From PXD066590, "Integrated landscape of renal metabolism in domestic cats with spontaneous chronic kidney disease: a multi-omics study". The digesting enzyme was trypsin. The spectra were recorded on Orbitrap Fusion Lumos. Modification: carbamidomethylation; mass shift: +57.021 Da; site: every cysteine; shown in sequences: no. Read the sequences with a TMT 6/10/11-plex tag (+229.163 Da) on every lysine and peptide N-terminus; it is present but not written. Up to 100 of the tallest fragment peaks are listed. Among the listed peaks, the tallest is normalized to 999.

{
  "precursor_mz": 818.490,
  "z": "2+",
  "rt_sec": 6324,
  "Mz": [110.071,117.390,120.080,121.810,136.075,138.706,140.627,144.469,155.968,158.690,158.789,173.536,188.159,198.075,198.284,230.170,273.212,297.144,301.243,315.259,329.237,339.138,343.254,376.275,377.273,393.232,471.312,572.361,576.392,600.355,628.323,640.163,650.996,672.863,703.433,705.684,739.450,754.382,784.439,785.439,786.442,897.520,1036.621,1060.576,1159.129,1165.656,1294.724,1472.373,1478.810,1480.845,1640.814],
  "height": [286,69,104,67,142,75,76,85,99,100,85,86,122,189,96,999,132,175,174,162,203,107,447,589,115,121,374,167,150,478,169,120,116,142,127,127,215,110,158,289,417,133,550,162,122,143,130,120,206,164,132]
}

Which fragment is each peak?
y1 at 376.28, y3 at 576.39, y4 at 739.45, y7 at 1036.62, y8 at 1165.66, b1 at 343.25, b2 at 471.31, b3 at 600.36, b5 at 784.44, b6 at 897.52, b7 at 1060.58, a1 at 315.26, a3 at 572.36, imm Y at 136.08, tag ion at 230.17

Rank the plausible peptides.
LQEPSLYTVK (99%)

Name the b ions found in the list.
b1, b2, b3, b5, b6 and b7.

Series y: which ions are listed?
y1, y3, y4, y7 and y8.

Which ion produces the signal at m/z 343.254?
m/z 343.254 is b1: the first residue (L), charge 1+.